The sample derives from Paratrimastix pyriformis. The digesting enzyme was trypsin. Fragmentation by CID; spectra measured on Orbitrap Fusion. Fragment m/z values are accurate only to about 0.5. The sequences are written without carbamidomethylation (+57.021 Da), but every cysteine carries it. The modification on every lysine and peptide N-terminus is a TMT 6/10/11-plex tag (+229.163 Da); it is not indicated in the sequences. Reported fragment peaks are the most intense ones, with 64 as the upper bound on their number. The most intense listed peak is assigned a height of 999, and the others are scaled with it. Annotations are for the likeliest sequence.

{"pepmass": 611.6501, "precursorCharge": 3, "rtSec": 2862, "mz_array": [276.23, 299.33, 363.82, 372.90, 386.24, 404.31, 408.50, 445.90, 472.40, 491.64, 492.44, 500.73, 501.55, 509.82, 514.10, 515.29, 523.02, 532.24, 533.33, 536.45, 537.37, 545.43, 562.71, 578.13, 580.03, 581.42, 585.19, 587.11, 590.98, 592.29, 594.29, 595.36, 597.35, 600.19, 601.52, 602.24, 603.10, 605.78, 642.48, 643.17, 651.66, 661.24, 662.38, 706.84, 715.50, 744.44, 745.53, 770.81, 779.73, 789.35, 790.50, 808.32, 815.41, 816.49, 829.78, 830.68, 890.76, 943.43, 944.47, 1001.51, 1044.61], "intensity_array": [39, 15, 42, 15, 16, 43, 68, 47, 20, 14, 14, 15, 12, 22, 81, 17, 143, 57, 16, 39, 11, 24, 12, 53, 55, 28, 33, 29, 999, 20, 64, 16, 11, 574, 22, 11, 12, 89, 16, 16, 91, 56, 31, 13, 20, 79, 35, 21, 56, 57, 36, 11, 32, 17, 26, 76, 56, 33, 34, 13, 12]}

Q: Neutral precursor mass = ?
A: 1831.928 Da, the result of (m/z minus 1.00728) times 3.

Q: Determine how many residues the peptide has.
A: Number of residues: 14.

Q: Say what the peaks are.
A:
276.23	y2 +TR
404.31	y3 +Q
532.24	y4 +Q
661.24	y5 +E
789.35	y6 +Q
445.90	y7^2 +T
509.82	y8^2 +Q
545.43	y9^2 +A
744.44	b5
815.41	b6 +A
943.43	b7 +Q
523.02	b8^2 +T
651.66	b10^2 or y11-H2O^2
605.78	precursor-H2O^3
533.33	y4 13C
662.38	y5 13C
745.53	b5 13C
790.50	y6 13C
816.49	b6 13C

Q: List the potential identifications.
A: GNLTEAQTQEQQTR
Match confidence: very strong, 99%
Other candidates: n/a

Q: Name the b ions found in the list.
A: b5, b6, b7 and b8.

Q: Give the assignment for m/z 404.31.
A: m/z 404.31, ion y3, the last 3 residues (QTR), charge 1+.

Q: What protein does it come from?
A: Uncharacterized protein (PAPYR_4648, A0ABQ8UPB0), residues 138 to 151.